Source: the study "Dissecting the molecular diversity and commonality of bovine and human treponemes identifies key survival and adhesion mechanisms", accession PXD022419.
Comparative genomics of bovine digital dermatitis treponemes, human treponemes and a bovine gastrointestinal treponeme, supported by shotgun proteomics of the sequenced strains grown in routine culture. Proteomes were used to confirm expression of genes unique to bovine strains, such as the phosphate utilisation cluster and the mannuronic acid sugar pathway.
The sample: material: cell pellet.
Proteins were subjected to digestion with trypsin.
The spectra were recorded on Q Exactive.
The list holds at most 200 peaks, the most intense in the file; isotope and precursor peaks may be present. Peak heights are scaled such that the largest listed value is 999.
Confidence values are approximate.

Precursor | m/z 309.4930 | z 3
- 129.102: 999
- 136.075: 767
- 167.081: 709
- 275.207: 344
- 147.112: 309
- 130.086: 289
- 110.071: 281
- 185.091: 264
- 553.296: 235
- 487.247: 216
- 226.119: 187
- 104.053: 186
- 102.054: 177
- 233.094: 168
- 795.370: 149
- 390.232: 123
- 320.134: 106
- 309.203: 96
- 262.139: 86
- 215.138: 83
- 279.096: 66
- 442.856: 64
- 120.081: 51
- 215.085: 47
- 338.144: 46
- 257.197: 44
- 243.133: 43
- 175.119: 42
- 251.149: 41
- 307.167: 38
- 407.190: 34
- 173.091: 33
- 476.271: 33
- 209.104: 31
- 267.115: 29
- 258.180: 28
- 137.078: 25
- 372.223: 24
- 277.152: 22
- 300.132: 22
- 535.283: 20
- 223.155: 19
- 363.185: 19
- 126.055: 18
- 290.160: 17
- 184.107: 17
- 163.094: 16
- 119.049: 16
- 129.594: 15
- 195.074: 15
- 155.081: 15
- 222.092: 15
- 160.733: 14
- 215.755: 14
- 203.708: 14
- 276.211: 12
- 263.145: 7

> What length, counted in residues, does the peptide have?
7 residues long.

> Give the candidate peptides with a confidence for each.
1. IEMYDKK	almost certain

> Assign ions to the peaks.
147.112 [y1] | 275.207 [y2] | 390.232 [y3] | 553.296 [y4] | 277.152 [y4 2+] | 407.190 [y6 2+] | 243.133 [b2] | 129.102 [y1-H2O] | 130.086 [y1-NH3] | 257.197 [y2-H2O] | 258.180 [y2-NH3] | 129.594 [y2-NH3 2+] | 372.223 [y3-H2O] | 535.283 [y4-H2O] | 795.370 [y6-H2O] | 215.138 [a2] | 279.096 [int. YD] | 102.054 [Imm-E] | 104.053 [Imm-M] | 136.075 [Imm-Y] | 137.078 [Imm-Y 13C] | 276.211 [y2 13C]

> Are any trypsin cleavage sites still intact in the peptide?
The chain stayed uncut after K6, which makes 1.

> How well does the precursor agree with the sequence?
Theoretical m/z = 309.4932, thus error = -0.8 ppm.

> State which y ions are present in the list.
y1, y2, y3, y4 and y6.